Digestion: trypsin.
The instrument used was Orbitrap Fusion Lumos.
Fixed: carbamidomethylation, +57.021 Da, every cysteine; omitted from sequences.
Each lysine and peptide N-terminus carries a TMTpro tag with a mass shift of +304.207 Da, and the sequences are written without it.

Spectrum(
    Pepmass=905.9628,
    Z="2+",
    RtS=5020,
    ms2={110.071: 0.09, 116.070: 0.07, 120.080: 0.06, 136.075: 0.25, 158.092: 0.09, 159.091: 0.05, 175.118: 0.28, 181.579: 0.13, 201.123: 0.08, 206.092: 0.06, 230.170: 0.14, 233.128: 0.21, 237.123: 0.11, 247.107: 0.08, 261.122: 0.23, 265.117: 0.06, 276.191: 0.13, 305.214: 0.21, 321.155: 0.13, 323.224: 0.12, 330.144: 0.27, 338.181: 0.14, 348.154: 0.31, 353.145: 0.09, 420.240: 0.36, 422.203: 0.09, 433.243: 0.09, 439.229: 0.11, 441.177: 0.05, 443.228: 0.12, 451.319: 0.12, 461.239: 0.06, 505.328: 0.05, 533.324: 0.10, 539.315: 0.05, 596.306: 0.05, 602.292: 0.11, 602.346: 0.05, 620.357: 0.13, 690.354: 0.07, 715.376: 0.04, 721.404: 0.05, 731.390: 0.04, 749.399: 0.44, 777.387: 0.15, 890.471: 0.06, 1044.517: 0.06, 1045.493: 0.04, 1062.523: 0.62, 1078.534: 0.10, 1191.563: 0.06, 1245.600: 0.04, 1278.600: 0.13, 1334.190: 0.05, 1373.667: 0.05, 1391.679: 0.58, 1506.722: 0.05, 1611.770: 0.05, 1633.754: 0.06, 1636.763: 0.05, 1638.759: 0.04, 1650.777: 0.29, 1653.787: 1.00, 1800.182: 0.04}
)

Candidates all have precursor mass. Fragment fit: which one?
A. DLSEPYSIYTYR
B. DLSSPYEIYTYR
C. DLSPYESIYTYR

It's A: DLSEPYSIYTYR. Series b and y, matched ions: 13 for A, 11 for B and 11 for C.

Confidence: confident, 99%
Matched peaks:
136.075	imm Y
158.092	y1-NH3+
175.118	y1+
201.123	int LS
233.128	int PY-CO
237.123	int YT-CO
247.107	int YT-H2O
261.122	int PY
265.117	int YT
305.214	whole tag
321.155	y2-NH3+
330.144	int PYS-H2O
338.181	y2+
348.154	int PYS
420.240	b1+
422.203	y3-NH3+
439.229	y3+
461.239	int PYSI
505.328	a2+
533.324	b2+
602.292	y4+
602.346	b3-H2O+
620.357	b3+
715.376	y5+
721.404	a4+
731.390	b4-H2O+
749.399	b4+
1044.517	y8-H2O+
1045.493	y8-NH3+
1062.523	y8+
1078.534	b7-H2O+
1191.563	y9+
1278.600	y10+
1373.667	y11-H2O+
1391.679	y11+